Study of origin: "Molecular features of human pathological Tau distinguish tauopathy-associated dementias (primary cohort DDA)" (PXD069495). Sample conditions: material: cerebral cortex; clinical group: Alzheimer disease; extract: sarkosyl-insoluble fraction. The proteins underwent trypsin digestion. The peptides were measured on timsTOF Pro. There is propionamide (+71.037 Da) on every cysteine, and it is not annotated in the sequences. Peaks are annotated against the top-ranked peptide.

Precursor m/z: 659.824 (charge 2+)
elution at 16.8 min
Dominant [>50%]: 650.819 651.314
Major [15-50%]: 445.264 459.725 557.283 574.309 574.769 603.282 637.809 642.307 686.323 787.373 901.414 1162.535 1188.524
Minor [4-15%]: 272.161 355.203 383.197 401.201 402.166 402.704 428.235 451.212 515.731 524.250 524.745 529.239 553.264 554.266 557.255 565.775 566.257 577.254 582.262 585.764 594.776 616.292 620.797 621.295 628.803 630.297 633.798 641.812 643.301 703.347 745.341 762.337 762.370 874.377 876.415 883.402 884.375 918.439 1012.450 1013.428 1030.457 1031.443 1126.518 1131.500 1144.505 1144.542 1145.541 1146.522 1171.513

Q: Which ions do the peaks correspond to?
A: 445.264 y3 +NRR, 574.309 y4 +E, 703.347 y5 +E, 402.704 y6²⁺ +T, 918.439 y7 +N, 459.725 y7²⁺, 524.250 y8²⁺ +E, 574.769 y9²⁺ +T, 603.282 y10²⁺ +G, 272.161 b3 +IGT, 401.201 b4 +E, 616.292 b6 +NT, 745.341 b7 +E, 874.377 b8 +E, 1144.505 b10 +NR, 428.235 y3-NH3, 557.283 y4-NH3, 686.323 y5-NH3, 787.373 y6-NH3, 901.414 y7-NH3, 451.212 y7-NH3²⁺, 1030.457 y8-NH3, 515.731 y8-NH3²⁺, 1131.500 y9-NH3, 566.257 y9-NH3²⁺, 1188.524 y10-NH3, 594.776 y10-NH3²⁺, 383.197 b4-H2O, 1126.518 b10-H2O, 650.819 precursor-H2O²⁺, 651.314 precursor-NH3²⁺, 402.166 GTEN internal, 529.239 EENR internal

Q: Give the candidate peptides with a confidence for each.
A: IGTENTEENRR - 0.99